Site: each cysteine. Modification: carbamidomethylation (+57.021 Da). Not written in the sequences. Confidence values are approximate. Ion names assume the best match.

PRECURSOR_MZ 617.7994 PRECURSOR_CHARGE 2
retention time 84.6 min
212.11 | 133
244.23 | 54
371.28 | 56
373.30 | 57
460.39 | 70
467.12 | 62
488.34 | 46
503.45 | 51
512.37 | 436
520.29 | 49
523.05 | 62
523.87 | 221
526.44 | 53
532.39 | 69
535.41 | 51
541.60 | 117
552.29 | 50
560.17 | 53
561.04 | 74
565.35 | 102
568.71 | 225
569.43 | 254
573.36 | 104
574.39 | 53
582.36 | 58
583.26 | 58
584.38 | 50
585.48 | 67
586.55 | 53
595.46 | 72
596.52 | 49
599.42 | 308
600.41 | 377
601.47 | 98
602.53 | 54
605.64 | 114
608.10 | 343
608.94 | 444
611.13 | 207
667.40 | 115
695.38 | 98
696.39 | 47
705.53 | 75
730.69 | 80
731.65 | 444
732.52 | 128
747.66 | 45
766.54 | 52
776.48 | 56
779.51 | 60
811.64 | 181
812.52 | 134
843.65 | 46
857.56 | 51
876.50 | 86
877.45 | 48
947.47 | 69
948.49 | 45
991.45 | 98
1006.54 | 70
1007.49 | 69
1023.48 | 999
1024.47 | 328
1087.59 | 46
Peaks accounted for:
244.23,y2 +PK
373.30,y3 +E
520.29,y4 +F
667.40,y5 +F
766.54,y6 +V
1023.48,y8 +PC
512.37,y8(2+)
569.43,y9(2+) +N
212.11,b2 +PN
991.45,b8
1006.54,y8-NH3
608.94,parent-H2O(2+)
1024.47,y8+i
Proposed sequence: PNPCVFFEPK
ID confidence: confident
Mods: only the fixed ones
Molecular formula: C58H83N13O15S
Monoisotopic mass: 1233.5852 Da
Matched intensity: 37%
Bond coverage: 7 of 9
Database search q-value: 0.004
Neutral mass: 1233.584 Da
Cleavage: one end was not made by the enzyme

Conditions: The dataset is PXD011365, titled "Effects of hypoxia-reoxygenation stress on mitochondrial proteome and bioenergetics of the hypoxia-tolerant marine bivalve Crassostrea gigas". Sample organism: Magallana gigas. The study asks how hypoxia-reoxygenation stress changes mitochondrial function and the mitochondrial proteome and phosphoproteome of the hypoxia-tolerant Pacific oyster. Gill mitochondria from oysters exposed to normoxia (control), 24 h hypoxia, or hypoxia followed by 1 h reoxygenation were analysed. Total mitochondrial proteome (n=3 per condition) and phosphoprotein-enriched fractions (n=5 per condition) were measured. Sample details: material: gill mitochondria; extract: phosphoprotein-enriched mitochondrial proteins. Digestion: trypsin. Fragmentation mode: CID. Fragment masses are of low resolution, good to about 0.5 m/z.